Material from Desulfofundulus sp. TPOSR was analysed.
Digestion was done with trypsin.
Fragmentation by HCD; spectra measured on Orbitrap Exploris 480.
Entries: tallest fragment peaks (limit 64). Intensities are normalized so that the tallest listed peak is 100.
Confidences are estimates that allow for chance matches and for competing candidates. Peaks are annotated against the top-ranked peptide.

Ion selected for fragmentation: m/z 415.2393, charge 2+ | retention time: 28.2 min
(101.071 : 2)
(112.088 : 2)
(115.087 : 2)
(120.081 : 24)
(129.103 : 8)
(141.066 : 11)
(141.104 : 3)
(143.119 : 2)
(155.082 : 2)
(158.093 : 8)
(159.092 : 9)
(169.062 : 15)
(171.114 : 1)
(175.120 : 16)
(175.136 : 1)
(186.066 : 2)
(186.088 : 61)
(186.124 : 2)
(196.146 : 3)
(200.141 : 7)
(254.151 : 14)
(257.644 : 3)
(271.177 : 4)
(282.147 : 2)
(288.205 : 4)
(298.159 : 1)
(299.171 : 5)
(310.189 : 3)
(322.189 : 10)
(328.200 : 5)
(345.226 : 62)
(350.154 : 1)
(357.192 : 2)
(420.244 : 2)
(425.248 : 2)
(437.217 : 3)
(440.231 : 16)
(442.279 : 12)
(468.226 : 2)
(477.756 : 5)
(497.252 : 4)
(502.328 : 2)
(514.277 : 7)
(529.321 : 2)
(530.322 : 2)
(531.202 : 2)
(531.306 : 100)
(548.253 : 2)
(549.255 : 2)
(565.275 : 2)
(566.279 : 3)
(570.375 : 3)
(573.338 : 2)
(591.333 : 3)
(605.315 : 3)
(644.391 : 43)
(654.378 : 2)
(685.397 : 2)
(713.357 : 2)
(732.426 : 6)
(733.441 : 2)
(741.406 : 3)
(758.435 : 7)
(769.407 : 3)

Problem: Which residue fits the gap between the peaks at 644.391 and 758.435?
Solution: Gap: 114.044 | Match: asparagine (N) | Residue mass: 114.043

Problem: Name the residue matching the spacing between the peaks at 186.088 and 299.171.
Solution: The gap amounts to 113.083; the matching residue is leucine or isoleucine (L/I) at residue mass 113.084.

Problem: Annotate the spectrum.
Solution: 175.120 is y1, 288.205 is y2, 345.226 is y3, 531.306 is y4, 644.391 is y5, 758.435 is y6, 186.088 is b2, 299.171 is b3, 328.200 is y3-NH3, 514.277 is y4-NH3, 257.644 is y4-NH3²⁺, 741.406 is y6-NH3, 169.062 is b2-NH3, 282.147 is b3-NH3, 468.226 is b4-NH3, 158.093 is a2, 271.177 is a3, 143.119 is int GL-CO, 171.114 is int GL, 357.192 is int IWG, 112.088 is imm R-NH3, 159.092 is imm W

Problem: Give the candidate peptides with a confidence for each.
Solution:
1. ANIWGLR, 0.99

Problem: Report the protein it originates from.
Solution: Probable 6-oxopurine nucleoside phosphorylase (mtnP, A0A6N7IQ55, Desulfofundulus thermobenzoicus), residues 67 to 73 (not unique: other genes encoding it, 1).

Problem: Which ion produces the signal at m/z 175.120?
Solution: The annotation at m/z 175.120 is y1, which stands for the last residue (R), charge 1+.

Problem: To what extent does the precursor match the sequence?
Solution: By calculation the m/z is 415.2376, which means an error of +4.1 ppm.

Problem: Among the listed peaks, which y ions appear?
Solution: y1, y2, y3, y4, y5 and y6.